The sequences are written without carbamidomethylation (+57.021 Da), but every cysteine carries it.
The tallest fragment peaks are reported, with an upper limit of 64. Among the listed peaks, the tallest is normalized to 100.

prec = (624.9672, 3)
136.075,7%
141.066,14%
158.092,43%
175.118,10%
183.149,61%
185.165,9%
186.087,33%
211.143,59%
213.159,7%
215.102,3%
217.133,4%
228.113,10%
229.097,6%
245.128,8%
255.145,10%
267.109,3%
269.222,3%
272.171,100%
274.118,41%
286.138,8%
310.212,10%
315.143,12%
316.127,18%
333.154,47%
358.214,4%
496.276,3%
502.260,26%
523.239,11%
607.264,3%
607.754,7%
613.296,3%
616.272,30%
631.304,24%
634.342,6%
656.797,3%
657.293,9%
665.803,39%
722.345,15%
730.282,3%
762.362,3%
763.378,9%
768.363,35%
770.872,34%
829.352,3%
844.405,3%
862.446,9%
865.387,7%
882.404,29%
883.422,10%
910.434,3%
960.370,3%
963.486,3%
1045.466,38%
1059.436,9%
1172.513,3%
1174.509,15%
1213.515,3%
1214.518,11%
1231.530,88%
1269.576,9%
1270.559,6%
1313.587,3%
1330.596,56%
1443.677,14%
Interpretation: NAFPLVGEYNHETEPR
ID confidence: very strong, 99%
Next best: none
Mods: none | Calculated monoisotopic mass: 1871.8802 Da | Protein: Protein disulfide-isomerase (MEDL_18638, A0A8S3RB33) | Residues: 365-380 | Taxon: Mytilus edulis | Residues whose order the peaks leave open: N1-A2, T13-E14
Fragment assignments:
136.075,7% imm. Y
141.066,14% ?
158.092,43% a2
175.118,10% y1
183.149,61% PL-CO internal
185.165,9% LV-CO internal
186.087,33% b2
211.143,59% PL internal
213.159,7% LV internal
215.102,3% ?
217.133,4% FP-CO internal
228.113,10% ?
229.097,6% ?
245.128,8% FP internal
255.145,10% y2-NH3
267.109,3% HE internal
269.222,3% ?
272.171,100% y2
274.118,41% ?
286.138,8% VGE internal
310.212,10% PLV internal
315.143,12% b3-H2O
316.127,18% b3-NH3
333.154,47% b3
358.214,4% FPL internal
496.276,3% PLVGE internal
502.260,26% y4
523.239,11% y8^2
607.264,3% y10-H2O^2
607.754,7% y10-NH3^2
613.296,3% y5-H2O
616.272,30% y10^2
631.304,24% y5
634.342,6% ?
656.797,3% y11-H2O^2
657.293,9% y11-NH3^2
665.803,39% y11^2
722.345,15% y12^2
730.282,3% ?
762.362,3% y13-NH3^2
763.378,9% ?
768.363,35% y6
770.872,34% y13^2
829.352,3% ?
844.405,3% y14^2
862.446,9% ?
865.387,7% ?
882.404,29% y7
883.422,10% ?
910.434,3% ?
960.370,3% ?
963.486,3% ?
1045.466,38% y8
1059.436,9% ?
1172.513,3% ?
1174.509,15% y9
1213.515,3% y10-H2O
1214.518,11% ?
1231.530,88% y10
1269.576,9% ?
1270.559,6% ?
1313.587,3% ?
1330.596,56% y11
1443.677,14% y12

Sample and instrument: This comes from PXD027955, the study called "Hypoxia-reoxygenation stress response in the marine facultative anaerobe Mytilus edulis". The sample originates from Mytilus edulis. The sample: material: digestive gland mitochondria; extract: phosphoprotein enrichment; treatment: hypoxia-reoxygenation (10 min anoxia, 15 min reoxygenation). The sample was digested using trypsin. Recorded on Q Exactive.